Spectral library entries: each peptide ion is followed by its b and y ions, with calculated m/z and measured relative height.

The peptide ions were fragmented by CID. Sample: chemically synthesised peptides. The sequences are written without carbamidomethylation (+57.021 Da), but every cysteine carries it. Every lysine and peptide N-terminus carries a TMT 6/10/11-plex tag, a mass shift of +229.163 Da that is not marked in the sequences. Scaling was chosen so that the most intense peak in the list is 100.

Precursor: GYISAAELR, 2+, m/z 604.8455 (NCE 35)
[175.119, 4] y1
[287.192, 2] b1
[288.203, 57] y2
[323.680, 3] y6^2+
[417.246, 1] y3
[450.255, 9] b2
[488.283, 6] y4
[559.320, 4] y5
[563.339, 12] b3
[646.352, 8] y6
[650.371, 8] b4
[721.408, 15] b5
[759.436, 9] y7
[792.445, 26] b6
[921.488, 100] b7
[922.499, 48] y8
[1034.572, 12] b8

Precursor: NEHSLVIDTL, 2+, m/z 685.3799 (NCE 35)
[233.150, 2] y2
[344.213, 2] b1
[348.177, 1] y3
[405.719, 21] b5^2+
[455.253, 75] b6^2+
[461.261, 4] y4
[473.256, 2] b2
[511.795, 32] b7^2+
[560.329, 7] y5
[569.309, 100] b8^2+
[610.315, 39] b3
[619.833, 58] b9^2+
[697.347, 4] b4
[760.445, 1] y7
[810.431, 12] b5
[909.499, 35] b6
[1022.583, 10] b7
[1137.610, 2] b8

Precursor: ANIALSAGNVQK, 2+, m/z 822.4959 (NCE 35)
[301.207, 11] b1
[376.276, 23] y1
[415.250, 40] b2
[504.334, 25] y2
[528.334, 44] b3
[599.371, 72] b4
[603.403, 15] y3
[712.456, 66] b5
[717.446, 12] y4
[774.467, 53] y5
[799.488, 43] b6
[845.504, 37] y6
[870.525, 17] b7
[927.546, 11] b8
[932.536, 100] y7
[1041.589, 22] b9
[1045.620, 53] y8
[1116.657, 72] y9
[1140.657, 22] b10
[1229.741, 13] y10
[1268.716, 19] b11
[1343.784, 19] y11

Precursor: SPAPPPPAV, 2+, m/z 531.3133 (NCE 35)
[286.176, 3] y3
[317.202, 2] b1
[383.229, 12] y4
[480.282, 13] y5
[485.292, 100] b3
[577.334, 80] y6
[582.345, 14] b4
[679.398, 8] b5
[745.424, 2] y8
[776.450, 3] b6
[944.540, 2] b8

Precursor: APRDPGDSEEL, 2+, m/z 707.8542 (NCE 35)
[301.207, 7] b1
[412.235, 2] b6^2+
[469.748, 100] b7^2+
[513.264, 4] b8^2+
[554.361, 4] b3
[577.786, 25] b9^2+
[642.307, 35] b10^2+
[669.388, 66] b4
[746.320, 53] y7
[861.347, 2] y8
[938.489, 3] b7
[1114.501, 15] y10
[1154.564, 2] b9

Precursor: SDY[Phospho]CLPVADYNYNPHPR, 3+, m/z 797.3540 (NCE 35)
[253.645, 2] y4^2+
[272.172, 14] y2
[310.667, 1] y5^2+
[317.202, 1] b1
[392.198, 3] y6^2+
[409.231, 4] y3
[432.229, 6] b2
[449.220, 4] y7^2+
[506.283, 45] y4
[530.752, 17] y8^2+
[588.265, 14] y9^2+
[620.326, 26] y5
[623.784, 21] y10^2+
[673.318, 9] y11^2+
[675.259, 10] b3
[721.844, 62] y12^2+
[778.386, 21] y13^2+
[783.390, 28] y6
[835.289, 22] b4
[858.402, 7] y14^2+
[897.433, 27] y7
[948.374, 100] b5
[979.916, 5] y15^2+
[1037.430, 5] y16^2+
[1045.426, 7] b6
[1059.945, 24] b15^2+
[1060.496, 41] y8
[1108.472, 13] b16^2+
[1144.495, 24] b7
[1175.523, 18] y9
[1215.532, 10] b8
[1246.560, 20] y10
[1330.559, 14] b9
[1345.628, 5] y11
[1442.681, 7] y12
[1493.622, 3] b10
[1607.665, 1] b11
[1884.771, 2] b13

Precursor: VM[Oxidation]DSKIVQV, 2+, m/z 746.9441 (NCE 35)
[329.239, 10] b1
[518.299, 10] b5^2+
[574.841, 30] b6^2+
[591.301, 60] b3
[624.375, 70] b7^2+
[688.405, 90] b8^2+
[902.587, 100] y6